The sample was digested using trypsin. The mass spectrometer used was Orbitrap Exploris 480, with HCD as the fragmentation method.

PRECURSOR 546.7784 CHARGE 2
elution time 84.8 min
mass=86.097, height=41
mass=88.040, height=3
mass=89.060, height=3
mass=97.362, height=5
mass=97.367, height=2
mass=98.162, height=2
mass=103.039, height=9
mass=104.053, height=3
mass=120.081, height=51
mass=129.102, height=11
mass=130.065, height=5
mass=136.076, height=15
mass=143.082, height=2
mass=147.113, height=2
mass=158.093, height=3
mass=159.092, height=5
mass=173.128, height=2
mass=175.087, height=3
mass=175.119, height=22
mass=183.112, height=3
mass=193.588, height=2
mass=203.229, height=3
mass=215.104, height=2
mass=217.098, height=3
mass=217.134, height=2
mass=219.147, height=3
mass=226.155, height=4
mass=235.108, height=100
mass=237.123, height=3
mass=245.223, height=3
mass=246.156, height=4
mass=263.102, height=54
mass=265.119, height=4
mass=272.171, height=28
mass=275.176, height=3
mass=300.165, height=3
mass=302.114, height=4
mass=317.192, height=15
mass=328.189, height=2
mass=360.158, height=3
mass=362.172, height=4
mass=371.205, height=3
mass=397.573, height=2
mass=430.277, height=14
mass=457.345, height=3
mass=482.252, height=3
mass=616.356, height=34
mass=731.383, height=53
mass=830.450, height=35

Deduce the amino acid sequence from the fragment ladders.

The precursor has m/z 546.7784 and charge 2+, which gives a neutral mass of 1091.542 Da.

Beginning at water plus a proton (19.018), read the y ions from the C-terminus:
y1 175.119: +156.101 = R
y2 246.156: +71.037 = A
y3 317.192: +71.036 = A
y4 430.277: +113.085 = L/I
y5 616.356: +186.079 = W
y6 731.383: +115.027 = D
y7 830.450: +99.067 = V
From the final y ion to the full peptide (MH+): 262.10 = a gap, perhaps D + F, or M + M

b ladder, read from the N-terminal end, beginning with a proton (1.007):
b2 263.102: +262.095 = a gap, perhaps D + F, or M + M
b3 362.172: +99.070 = V

Putting the steps together: [262.095 Da]VDWLAAR. This is not a full sequence. I and L are not distinguished.

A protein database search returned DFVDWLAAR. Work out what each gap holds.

262.095: DF, 262.095 by calculation
The peptide's calculated mass is 1091.540 Da.

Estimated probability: 99%
Assigned peaks:
86.097: Imm-L/I
88.040: a1
120.081: Imm-F
143.082: internal AA
158.093: y1-NH3
159.092: Imm-W
175.119: y1
215.104: internal VD
235.108: a2
246.156: y2
263.102: b2
300.165: y3-NH3
302.114: internal DW
317.192: y3
362.172: b3
371.205: internal WLA
430.277: y4
616.356: y5
731.383: y6
830.450: y7